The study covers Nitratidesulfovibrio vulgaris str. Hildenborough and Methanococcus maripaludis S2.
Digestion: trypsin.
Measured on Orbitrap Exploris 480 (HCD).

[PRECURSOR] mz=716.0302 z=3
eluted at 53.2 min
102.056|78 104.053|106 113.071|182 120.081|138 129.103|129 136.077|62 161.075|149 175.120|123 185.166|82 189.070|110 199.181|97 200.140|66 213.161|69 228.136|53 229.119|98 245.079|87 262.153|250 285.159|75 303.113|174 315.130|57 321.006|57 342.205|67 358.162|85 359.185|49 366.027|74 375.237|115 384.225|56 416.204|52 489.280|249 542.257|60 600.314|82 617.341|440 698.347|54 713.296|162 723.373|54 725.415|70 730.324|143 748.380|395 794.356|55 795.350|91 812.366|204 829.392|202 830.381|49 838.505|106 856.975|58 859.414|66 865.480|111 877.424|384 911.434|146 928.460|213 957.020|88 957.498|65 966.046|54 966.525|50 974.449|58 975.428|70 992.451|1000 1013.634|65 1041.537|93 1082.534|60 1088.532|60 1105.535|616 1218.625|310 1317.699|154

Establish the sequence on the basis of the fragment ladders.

The precursor at m/z 716.0302, charge 3+, has a neutral mass of 2145.069 Da.

y ladder as read from the C-terminus, with water plus a proton (19.018) as the base:
y1 175.120: +156.102 = R
y2 262.153: +87.033 = S
y3 375.237: +113.084 = L/I
y4 489.280: +114.043 = N
y5 617.341: +128.061 = Q
y6 748.380: +131.039 = M
y7 877.424: +129.044 = E
y8 992.451: +115.027 = D
y9 1105.535: +113.084 = L/I
y10 1218.625: +113.090 = L/I
y11 1317.699: +99.074 = V
Going from the last y ion to the whole peptide (MH+): 828.38 = residues left unassigned

b ions, from the N-terminus, starting at a proton (1.007):
b2 189.070: +188.063 = tentatively G + M, or S + T, order unknown
b3 303.113: +114.043 = N
b? 730.324: +427.211 = residues left unassigned
b? 829.392: +99.068 = V
b? 928.460: +99.068 = V
b? 1041.537: +113.077 = L/I

Sequence with mass gaps: <188.063>N<427.211>VVLLDEMQNLSR. Leu and Ile weigh the same, so both are written L.

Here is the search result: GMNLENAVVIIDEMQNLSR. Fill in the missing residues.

GM weighs 188.062, for the gap of 188.063.
LENA weighs 427.207, for the gap of 427.211.
Its calculated mass is 2145.056 Da, and the precursor gives 2145.069.

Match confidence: 0.99
Ion assignments: 102.056: imm(E), 104.053: imm(M), 161.075: a2, 175.120: y1, 185.166: VI-CO internal, 189.070: b2, 200.140: NL-CO internal, 213.161: VI internal, 228.136: NL internal, 229.119: ID internal, 245.079: DE internal, 262.153: y2, 285.159: NAV internal, 303.113: b3, 315.130: ENA internal, 342.205: IID internal, 358.162: IDE internal, 375.237: y3, 384.225: NAVV internal, 489.280: y4, 600.314: y5-NH3, 617.341: y5, 713.296: b7-NH3, 730.324: b7, 748.380: y6, 812.366: b8-NH3, 829.392: b8, 859.414: y7-H2O, 877.424: y7, 911.434: b9-NH3, 928.460: b9, 974.449: y8-H2O, 975.428: y8-NH3, 992.451: y8, 1041.537: b10, 1105.535: y9, 1218.625: y10, 1317.699: y11